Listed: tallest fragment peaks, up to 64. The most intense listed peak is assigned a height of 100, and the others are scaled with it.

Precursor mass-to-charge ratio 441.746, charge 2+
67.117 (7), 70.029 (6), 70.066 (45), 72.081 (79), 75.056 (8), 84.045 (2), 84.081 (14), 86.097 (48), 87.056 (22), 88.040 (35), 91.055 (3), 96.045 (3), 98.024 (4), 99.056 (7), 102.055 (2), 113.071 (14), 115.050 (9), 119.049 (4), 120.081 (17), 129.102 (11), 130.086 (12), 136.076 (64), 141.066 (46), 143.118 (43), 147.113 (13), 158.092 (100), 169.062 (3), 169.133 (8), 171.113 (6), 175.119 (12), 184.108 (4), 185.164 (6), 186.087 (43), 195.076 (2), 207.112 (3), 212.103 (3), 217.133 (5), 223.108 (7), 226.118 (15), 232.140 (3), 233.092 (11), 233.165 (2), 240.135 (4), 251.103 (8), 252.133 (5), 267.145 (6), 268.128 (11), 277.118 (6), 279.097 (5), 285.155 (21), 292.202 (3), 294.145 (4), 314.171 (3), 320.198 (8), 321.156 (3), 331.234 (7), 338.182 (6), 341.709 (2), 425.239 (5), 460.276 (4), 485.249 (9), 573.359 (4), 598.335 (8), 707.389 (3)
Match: NAVLFYR
Estimated confidence: fairly high, 95%
Modified residues: none; Chemical formula: C42H63N11O10; Matched intensity: 57%; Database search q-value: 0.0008
Peak labels: 175.119 [y1] | 338.182 [y2] | 485.249 [y3] | 598.335 [y4] | 186.087 [b2] | 285.155 [b3] | 321.156 [y2-NH3] | 169.062 [b2-NH3] | 267.145 [b3-H2O] | 268.128 [b3-NH3] | 87.056 [a1] | 158.092 [a2] | 143.118 [int AV-CO] | 171.113 [int AV] | 72.081 [immonium V] | 86.097 [immonium L/I] | 120.081 [immonium F] | 136.076 [immonium Y]

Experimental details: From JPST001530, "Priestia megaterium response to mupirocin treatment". The specimen is from Priestia megaterium NBRC 15308 = ATCC 14581. The sample: strain: NBRC 15308 (ATCC 14581). Digestion: trypsin. Spectra from Q Exactive.